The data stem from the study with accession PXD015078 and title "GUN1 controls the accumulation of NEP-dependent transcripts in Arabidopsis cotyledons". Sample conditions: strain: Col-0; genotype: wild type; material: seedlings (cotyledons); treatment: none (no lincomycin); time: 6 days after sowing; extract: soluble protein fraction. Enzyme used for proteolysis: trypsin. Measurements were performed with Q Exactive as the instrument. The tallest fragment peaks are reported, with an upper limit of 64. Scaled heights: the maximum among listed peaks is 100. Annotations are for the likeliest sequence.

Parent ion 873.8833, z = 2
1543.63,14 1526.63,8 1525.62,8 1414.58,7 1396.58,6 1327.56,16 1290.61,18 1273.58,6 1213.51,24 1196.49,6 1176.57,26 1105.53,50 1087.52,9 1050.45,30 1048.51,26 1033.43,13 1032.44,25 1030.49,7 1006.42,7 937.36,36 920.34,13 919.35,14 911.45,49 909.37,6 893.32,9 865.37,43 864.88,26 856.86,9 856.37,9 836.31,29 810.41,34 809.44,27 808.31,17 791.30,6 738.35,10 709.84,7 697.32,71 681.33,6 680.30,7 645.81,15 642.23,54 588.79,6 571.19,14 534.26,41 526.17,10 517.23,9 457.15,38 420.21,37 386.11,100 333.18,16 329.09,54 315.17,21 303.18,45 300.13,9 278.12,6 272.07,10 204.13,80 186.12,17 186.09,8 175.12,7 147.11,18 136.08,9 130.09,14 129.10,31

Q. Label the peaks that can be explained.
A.
y1+ +K 147.11
y2+ +G 204.13
y3+ +E 333.18
y4+ +S 420.21
y5+ +N 534.26
y6+ +Y 697.32
y7+ +I 810.41
y8+ +T 911.45
y9+ +H 1048.51
y10+ +G 1105.53
y11+ +A 1176.57
y11++ 588.79
y12+ +N 1290.61
y12++ 645.81
y13++ +A 681.33
y14++ +G 709.84
y15++ +G 738.35
b2+ +C(+57.02)Q(-17.03) 272.07
b3+ +G 329.09
b4+ +G 386.11
b5+ +A 457.15
b6+ +N 571.19
b7+ +A 642.23
b9+ +GH 836.31
b10+ +T 937.36
b11+ +I 1050.45
b12+ +Y 1213.51
b13+ +N 1327.56
b14+ +S 1414.58
b15+ +E 1543.63
y1-H2O+ 129.10
y1-NH3+ 130.09
y2-H2O+ 186.12
y3-H2O+ 315.17
y5-NH3+ 517.23
y6-NH3+ 680.30
y9-H2O+ 1030.49
y10-H2O+ 1087.52
y12-NH3+ 1273.58
b10-H2O+ 919.35
b10-NH3+ 920.34
b11-H2O+ 1032.44
b11-NH3+ 1033.43
b12-NH3+ 1196.49
b14-H2O+ 1396.58
b15-H2O+ 1525.62
a10+ 909.37
precursor-H2O++ 864.88
precursor-NH3++ 865.37
int(AN) 186.09
int(GGAN) 300.13
imm(Y) 136.08
b15-H2O+ isotope 1526.63

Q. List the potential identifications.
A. C(+57.02)Q(-17.03)GGANAGHTIYNSEGK
Chance of being right: 90%

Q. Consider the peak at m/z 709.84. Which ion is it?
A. Ion y14++ is the peak at m/z 709.84: the last 14 residues (GANAGHTIYNSEGK), charge 2+.